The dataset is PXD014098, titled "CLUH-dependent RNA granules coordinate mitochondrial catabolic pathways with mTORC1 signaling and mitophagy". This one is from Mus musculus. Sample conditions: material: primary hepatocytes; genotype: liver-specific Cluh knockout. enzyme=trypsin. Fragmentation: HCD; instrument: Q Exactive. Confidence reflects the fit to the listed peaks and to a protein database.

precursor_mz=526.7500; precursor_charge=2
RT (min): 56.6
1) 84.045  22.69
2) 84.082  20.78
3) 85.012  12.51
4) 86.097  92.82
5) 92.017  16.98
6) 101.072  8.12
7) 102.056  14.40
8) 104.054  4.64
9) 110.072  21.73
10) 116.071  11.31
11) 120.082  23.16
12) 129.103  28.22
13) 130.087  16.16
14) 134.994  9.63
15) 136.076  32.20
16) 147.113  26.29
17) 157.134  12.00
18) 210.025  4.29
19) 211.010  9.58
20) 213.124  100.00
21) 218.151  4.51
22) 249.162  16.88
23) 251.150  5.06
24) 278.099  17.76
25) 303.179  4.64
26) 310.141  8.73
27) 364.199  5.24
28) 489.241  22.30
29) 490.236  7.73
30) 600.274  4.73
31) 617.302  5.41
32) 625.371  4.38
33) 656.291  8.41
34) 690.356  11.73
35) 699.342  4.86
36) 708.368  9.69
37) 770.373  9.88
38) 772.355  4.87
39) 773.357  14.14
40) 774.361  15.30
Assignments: 116.071: y1 +P, 213.124: y2 +P, 656.291: b6, 101.072: a1, 84.045: imm E-H2O, 102.056: imm E
Ranking:
* QEPETAPSPP, probability 90%
PTMs: none
Elemental formula: C45H69N11O18
Calculated monoisotopic mass: 1051.4822 Da
Error: +3.1 ppm
Matched intensity: 24%
Bond coverage: 3 of 9
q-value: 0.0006
From protein: Small ribosomal subunit protein mS23 (Mrps23, Q8VE22)
Measured neutral mass: 1051.485 Da
Residues whose order the peaks leave open: Q1-A6, P7-S8